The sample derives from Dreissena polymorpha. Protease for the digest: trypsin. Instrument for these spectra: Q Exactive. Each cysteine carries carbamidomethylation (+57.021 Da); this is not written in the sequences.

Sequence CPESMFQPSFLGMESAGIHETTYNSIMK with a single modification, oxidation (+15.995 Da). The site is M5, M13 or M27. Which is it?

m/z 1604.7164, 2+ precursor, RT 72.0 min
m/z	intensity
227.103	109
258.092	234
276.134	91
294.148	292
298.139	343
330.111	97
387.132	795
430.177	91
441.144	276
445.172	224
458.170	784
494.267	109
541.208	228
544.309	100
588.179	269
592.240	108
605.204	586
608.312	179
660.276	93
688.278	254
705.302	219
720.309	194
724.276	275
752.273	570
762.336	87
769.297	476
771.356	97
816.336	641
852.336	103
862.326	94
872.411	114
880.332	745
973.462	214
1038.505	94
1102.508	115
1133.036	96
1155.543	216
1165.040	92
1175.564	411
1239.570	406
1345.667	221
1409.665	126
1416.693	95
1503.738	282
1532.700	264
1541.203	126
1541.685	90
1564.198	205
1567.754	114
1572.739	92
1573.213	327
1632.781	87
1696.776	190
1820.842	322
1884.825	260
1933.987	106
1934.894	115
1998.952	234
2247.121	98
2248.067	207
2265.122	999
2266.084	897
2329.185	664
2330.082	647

Judged by y2+ at 294.148, y8+ at 973.462 and y10+ at 1239.570, the fit is to M27 and not to M13. M27 accounts for b5+ at 605.204, b6+ at 752.273 and b7+ at 880.332, which M5 cannot do. Answer: M27 (CPESMFQPSFLGMESAGIHETTYNSIM(+15.99)K).

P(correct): 0.99
Interpreted peaks: 258.092 is b2+ | 294.148 is y2+ | 387.132 is b3+ | 445.172 is internal PESM | 494.267 is y4+ | 544.309 is y5-CH4SO+ | 592.240 is internal PESMF | 605.204 is b5+ | 608.312 is y5+ | 724.276 is a6+ | 752.273 is b6+ | 771.356 is y6+ | 852.336 is a7+ | 862.326 is b7-H2O+ | 872.411 is y7+ | 880.332 is b7+ | 973.462 is y8+ | 1038.505 is y9-CH4SO+ | 1102.508 is y9+ | 1133.036 is y21-CH4SO++ | 1165.040 is y21++ | 1175.564 is y10-CH4SO+ | 1239.570 is y10+ | 1345.667 is y12-CH4SO+ | 1409.665 is y12+ | 1503.738 is y14-CH4SO+ | 1567.754 is y14+ | 1632.781 is y15-CH4SO+ | 1696.776 is y15+ | 1820.842 is y17-CH4SO+ | 1884.825 is y17+